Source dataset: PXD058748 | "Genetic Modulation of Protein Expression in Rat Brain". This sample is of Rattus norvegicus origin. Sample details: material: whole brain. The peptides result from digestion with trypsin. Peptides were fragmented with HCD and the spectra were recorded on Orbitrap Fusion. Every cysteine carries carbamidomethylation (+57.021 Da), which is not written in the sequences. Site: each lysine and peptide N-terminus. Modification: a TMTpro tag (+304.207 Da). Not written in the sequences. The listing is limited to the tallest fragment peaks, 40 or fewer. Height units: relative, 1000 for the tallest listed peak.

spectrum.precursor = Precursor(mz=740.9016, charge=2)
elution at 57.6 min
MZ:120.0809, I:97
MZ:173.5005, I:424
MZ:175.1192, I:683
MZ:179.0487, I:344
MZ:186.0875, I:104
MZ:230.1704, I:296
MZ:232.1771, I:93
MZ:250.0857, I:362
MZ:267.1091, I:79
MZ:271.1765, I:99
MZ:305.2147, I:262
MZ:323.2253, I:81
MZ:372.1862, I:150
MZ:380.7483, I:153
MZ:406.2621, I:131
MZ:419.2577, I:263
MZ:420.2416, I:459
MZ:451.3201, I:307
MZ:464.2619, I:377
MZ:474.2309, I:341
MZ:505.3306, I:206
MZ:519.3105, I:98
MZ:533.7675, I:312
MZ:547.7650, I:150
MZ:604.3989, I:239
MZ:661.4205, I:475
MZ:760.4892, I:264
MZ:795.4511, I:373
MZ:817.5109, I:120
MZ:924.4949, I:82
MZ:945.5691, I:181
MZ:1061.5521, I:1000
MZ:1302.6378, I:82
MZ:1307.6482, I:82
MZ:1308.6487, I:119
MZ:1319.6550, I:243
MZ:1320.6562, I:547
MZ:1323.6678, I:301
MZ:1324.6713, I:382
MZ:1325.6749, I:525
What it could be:
- DHEGFGFVLR: strong, 90%
Formula: C62[13C]7H102N16[15N]2O18
Theoretical neutral mass: 1479.7795 Da
Precursor error: +6.2 ppm
Explained intensity: 33%
Cleavages seen: 6 of 9
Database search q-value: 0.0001
Order not shown by the fragments: G4-G6, V8-L9
Marked peaks: 1061.55 -> y(9) | 175.12 -> y(1) | 420.24 -> b(1) | 795.45 -> y(7) | 474.23 -> b(6)(2+) | 305.21 -> intact tag | 547.77 -> b(7)(2+) | 271.18 -> y(2)-17 | 120.08 -> Imm-F | 924.49 -> y(8)